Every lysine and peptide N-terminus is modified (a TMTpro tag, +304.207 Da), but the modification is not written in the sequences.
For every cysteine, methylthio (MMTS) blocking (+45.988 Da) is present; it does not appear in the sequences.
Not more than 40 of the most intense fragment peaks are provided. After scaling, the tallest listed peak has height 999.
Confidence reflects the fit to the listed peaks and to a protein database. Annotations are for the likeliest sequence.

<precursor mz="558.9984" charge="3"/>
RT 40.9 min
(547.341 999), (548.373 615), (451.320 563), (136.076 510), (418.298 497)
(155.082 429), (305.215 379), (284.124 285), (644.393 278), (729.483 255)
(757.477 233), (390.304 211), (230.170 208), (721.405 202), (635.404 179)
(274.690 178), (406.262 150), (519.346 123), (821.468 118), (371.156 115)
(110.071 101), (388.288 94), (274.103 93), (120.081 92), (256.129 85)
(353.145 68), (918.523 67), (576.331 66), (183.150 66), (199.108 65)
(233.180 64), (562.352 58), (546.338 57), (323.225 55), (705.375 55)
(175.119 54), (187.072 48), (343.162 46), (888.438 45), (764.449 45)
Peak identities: y1 at 451.320; y2 at 548.373; y2 2+ at 274.690; y3 at 635.404; y4 at 764.449; y5 at 821.468; y6 at 918.523; b1 at 418.298; b2 at 547.341; b3 at 644.393; b4 at 757.477; a1 at 390.304; a2 at 519.346; a4 at 729.483; PG internal at 155.082; GE internal at 187.072; GES internal at 274.103; PGE internal at 284.124; PGES internal at 371.156; cleaved tag at 305.215
Peptide candidates:
#1 IEPIPGESPK: 0.99
PTMs: only the fixed ones; Calculated mass: 1673.9849 Da; Error: -6.9 ppm; Protein: Eukaryotic translation initiation factor 5B (EIF5B, O60841); Position in protein: 1161-1170; Measured neutral mass: 1673.973 Da

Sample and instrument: The sample analysed here came from Homo sapiens. Experimental condition: strain: LNCaP; material: nuclear lysate. Digestion protease: trypsin. Fragmentation by HCD; spectra measured on Orbitrap Exploris 480.